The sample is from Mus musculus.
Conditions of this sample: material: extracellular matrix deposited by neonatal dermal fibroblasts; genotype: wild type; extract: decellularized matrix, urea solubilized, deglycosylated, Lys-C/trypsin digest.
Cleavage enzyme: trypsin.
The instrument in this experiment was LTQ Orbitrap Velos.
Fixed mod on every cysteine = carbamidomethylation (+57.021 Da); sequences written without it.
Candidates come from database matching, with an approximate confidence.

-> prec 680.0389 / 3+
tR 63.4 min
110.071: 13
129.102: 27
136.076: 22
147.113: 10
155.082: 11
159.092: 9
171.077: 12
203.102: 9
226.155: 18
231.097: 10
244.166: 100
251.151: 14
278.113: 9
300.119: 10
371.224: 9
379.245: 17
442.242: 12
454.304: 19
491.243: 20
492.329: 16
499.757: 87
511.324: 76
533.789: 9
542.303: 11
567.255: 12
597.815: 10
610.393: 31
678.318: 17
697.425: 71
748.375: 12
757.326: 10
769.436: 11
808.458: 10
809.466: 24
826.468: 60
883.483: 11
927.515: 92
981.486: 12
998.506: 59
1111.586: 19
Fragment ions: 147.11 (y1 +K) | 244.17 (y2 +P) | 454.30 (y4 +PL) | 511.32 (y5 +G) | 610.39 (y6 +V) | 697.43 (y7 +S) | 826.47 (y8 +E) | 927.52 (y9 +T) | 379.25 (b3 +KLH) | 492.33 (b4 +I) | 769.44 (b6 +NY) | 883.48 (b7 +N) | 442.24 (b7++) | 998.51 (b8 +N[+0.9840]) | 499.76 (b8++) | 1111.59 (b9 +L) | 129.10 (y1-H2O) | 226.16 (y2-H2O) | 808.46 (y8-H2O) | 981.49 (b8-NH3) | 491.24 (b8-NH3++) | 597.82 (b10-H2O++) | 155.08 (internal-GP) | 203.10 (internal-TE-CO) | 231.10 (internal-TE) | 251.15 (internal-LH) | 278.11 (internal-NY) | 110.07 (imm H) | 136.08 (imm Y)
Possible peptides:
1) KLHINYNN[+0.9840]LTESVGPLPK - high
Chemical formula: C92H148N24O28; Bonds covered: 13 of 17; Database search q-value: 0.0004; From protein: Lumican (Lum, P51885); Position in protein: 120-137; Taxon: Mus musculus; Precursor neutral mass: 2037.095 Da; Residues the ladder does not order: K1-H3, N5-Y6, P15-L16